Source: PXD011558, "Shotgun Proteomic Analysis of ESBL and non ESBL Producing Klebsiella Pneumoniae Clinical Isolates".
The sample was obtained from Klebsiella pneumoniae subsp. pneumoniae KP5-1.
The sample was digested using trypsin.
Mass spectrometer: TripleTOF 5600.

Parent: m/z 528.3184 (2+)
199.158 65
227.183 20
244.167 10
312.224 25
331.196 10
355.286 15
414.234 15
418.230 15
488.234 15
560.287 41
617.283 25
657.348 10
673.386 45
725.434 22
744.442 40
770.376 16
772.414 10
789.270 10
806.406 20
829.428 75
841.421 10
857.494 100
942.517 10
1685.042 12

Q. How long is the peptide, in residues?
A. 11 residues in total.

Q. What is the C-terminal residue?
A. Lysine [K].

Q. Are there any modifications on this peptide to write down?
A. No, none to report.

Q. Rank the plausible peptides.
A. VVLAIAASPSK 0.90

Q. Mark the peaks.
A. 312.224: b3, 331.196: y3, 418.230: y4, 560.287: y6, 673.386: y7, 725.434: b8, 744.442: y8, 857.494: y9